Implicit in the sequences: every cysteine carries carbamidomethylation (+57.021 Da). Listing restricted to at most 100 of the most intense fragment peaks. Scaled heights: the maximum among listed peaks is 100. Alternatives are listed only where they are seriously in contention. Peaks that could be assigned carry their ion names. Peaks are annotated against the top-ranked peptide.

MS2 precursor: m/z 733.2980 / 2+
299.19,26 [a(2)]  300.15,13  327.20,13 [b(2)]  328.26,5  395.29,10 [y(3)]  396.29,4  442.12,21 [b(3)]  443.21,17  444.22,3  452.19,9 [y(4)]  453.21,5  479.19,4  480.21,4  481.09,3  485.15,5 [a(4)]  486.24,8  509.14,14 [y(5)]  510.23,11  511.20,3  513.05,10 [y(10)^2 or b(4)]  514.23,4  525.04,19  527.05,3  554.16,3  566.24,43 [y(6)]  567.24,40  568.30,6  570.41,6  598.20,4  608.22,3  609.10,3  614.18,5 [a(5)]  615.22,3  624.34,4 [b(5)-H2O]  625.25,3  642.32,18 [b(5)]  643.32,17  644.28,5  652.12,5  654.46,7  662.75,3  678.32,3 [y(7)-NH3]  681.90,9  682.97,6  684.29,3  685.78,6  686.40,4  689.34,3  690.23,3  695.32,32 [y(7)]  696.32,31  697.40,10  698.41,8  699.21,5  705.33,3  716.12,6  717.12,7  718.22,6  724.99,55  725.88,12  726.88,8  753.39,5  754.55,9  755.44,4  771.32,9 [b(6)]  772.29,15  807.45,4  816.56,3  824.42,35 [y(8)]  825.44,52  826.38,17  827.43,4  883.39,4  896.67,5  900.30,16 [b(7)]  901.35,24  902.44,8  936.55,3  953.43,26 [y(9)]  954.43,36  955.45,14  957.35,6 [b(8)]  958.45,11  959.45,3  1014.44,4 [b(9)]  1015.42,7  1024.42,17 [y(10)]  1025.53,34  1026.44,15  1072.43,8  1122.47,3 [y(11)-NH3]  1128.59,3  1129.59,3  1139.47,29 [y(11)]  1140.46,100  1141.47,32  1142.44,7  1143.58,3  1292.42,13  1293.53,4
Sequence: YYDAEEEGGGGYR
Match confidence: confident, 99%
Could also be: n/a
Calculated monoisotopic mass: 1464.5794 Da
Error: +1.4 ppm
Bonds covered: 9 of 12
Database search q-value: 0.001
Protein's organism: Leishmania infantum
Order taken from the database: G11-R13

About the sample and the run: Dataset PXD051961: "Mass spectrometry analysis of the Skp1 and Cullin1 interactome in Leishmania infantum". The sample under study is from Leishmania infantum. Recorded for this sample: material: promastigote cells; genotype: parental Cas9 T7 (untagged control); treatment: anti-myc pull-down, no bait (control); extract: anti-myc immunoprecipitate, on-bead tryptic digest. Digestion protease: trypsin. Recorded with CID fragmentation (instrument: LTQ Orbitrap Velos). Expect fragment mass errors of up to 0.5 m/z.